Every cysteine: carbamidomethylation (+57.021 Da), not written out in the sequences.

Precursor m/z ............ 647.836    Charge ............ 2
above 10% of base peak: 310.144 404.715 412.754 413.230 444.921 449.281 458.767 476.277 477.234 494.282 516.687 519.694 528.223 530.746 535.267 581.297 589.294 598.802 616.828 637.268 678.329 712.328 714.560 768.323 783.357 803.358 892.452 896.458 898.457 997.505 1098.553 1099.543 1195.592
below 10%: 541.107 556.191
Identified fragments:
| m/z | ion |
|---|---|
| 477.23 | internal-LAEY |
| 589.29 | y10-H2O^2 |
| 712.33 | y5 |
| 783.36 | y6 |
| 896.46 | y7 |
| 997.51 | y8 |
| 1098.55 | y9 |
| 1195.59 | y10 |
ID: VPTTLAEYCIK
Probability: 0.99
Also possible: none found
Chemical formula: C58H95N13O18S; Matched intensity: 23%; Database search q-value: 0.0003; Organism: Bos taurus

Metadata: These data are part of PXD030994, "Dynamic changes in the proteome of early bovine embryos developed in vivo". Source species: Bos taurus. Recorded for this sample: strain: Holstein (donor dams); material: pooled embryos; setting: developed in vivo; time: blastocyst. Protease: trypsin. What were the spectra measured on? timsTOF Pro.